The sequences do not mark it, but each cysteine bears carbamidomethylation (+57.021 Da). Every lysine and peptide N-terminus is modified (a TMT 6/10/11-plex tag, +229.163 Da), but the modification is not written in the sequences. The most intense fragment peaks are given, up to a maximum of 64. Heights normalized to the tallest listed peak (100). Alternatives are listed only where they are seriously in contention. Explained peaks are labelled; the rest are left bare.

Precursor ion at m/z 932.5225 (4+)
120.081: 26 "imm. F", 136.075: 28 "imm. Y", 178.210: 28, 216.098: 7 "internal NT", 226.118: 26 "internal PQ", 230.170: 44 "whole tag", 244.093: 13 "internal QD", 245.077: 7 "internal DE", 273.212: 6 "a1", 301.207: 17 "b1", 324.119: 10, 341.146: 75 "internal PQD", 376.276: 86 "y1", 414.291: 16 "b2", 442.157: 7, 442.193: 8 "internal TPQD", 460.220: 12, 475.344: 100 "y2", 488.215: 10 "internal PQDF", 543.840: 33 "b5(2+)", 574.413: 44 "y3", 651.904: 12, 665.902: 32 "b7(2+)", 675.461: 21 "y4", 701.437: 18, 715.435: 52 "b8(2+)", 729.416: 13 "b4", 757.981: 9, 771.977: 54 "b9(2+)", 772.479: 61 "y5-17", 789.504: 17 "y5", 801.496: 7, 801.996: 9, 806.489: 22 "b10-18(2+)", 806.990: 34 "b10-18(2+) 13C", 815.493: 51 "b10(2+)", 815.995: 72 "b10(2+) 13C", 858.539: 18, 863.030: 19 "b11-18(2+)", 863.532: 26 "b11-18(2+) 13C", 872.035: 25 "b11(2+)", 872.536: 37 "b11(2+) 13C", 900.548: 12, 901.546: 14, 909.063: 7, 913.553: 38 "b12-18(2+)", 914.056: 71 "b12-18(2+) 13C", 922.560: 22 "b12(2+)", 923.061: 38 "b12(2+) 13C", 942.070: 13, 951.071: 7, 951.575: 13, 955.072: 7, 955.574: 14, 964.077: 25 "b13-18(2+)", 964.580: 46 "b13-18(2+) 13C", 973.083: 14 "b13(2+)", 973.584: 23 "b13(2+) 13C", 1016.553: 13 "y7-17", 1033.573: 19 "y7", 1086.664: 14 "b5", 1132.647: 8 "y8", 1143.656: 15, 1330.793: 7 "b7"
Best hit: ALWEKPFVLSLTTPQDFYVDENTVVK [99%]
Chemical formula: C167[13C]12H275N34[15N]3O48 | Calculated mass: 3726.0529 Da | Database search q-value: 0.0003 | Source protein: Serpin domain-containing protein (SERPINA4, A0ABI7Y395) | Species: Felis catus | Precursor neutral mass: 3726.061 Da

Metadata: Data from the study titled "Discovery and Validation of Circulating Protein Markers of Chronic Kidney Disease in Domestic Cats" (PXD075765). Sample: Felis catus. Protein digestion was performed with trypsin. Analysis was carried out on Orbitrap Fusion Lumos.